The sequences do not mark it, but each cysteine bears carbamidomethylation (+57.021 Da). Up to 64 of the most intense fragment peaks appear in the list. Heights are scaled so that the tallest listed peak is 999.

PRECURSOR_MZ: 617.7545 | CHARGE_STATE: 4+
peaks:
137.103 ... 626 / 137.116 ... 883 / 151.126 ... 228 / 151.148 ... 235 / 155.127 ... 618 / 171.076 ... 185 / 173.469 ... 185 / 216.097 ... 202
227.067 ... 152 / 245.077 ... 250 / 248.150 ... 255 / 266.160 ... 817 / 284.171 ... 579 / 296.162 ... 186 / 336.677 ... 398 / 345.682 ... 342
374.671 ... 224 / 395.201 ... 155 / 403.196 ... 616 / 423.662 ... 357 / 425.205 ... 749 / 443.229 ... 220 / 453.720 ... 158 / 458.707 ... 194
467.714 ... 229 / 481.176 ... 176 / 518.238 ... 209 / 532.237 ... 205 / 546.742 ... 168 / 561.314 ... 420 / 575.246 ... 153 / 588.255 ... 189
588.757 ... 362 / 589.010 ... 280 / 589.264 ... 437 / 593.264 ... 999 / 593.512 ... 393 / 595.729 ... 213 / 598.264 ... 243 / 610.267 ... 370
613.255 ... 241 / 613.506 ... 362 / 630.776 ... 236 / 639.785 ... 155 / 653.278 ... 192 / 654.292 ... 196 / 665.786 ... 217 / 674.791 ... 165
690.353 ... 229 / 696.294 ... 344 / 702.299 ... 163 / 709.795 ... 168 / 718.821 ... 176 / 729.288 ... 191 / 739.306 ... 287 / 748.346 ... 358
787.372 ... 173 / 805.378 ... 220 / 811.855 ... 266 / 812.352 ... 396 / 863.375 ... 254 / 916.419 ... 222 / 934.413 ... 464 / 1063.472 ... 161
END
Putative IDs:
  R[Label:13C(6)15N(4)]EEK[Label:13C(6)15N(2)]EDEENTSAADHS[Phospho]EEEK[Label:13C(6)15N(2)] | secure
Elemental formula: C74[13C]18H145N20[15N]8O48P; Precursor error: +0.8 ppm; From protein: Transcription factor E2-alpha (TCF3, P15923); Species: Homo sapiens; Residues the ladder does not order: R1-E2, S11-A12, H15-E18
Identified fragments:
- y1-H2O+, 137.12
- y1+, 155.13
- int. NT, 216.10
- int. ED-H2O, 227.07
- int. ED, 245.08
- y2-H2O+, 266.16
- y2+, 284.17
- b2+, 296.16
- b5-H2O++, 336.68
- b5++, 345.68
- y6-H3PO4++, 374.67
- y3-H2O+, 395.20
- b6++, 403.20
- y6++, 423.66
- b3+, 425.21
- b7-H2O++, 458.71
- b7++, 467.71
- y7++, 481.18
- b8++, 532.24
- y10-H3PO4++, 546.74
- b4+, 561.31
- b9++, 589.26
- precursor-H3PO4++++, 593.26
- precursor-H3PO4++++ isotope, 593.51
- y10++, 595.73
- precursor-H2O++++, 613.26
- precursor-NH3++++, 613.51
- b10-H2O++, 630.78
- b10++, 639.79
- y12-H3PO4++, 654.29
- b11-NH3++, 674.79
- b5+, 690.35
- b12++, 718.82
- y6-H3PO4+, 748.35
- b6-H2O+, 787.37
- b6+, 805.38
- b14++, 811.86
- b14++ isotope, 812.35
- y7-H3PO4+, 863.38
- b7-H2O+, 916.42
- b8+, 1063.47

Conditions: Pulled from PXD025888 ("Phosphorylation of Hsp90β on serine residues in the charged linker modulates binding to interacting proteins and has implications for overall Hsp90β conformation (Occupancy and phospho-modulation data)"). The biological source of the sample is Homo sapiens. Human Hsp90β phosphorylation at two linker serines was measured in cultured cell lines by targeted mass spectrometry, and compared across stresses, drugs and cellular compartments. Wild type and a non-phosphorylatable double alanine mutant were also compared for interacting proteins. The peptides were measured on Orbitrap Fusion.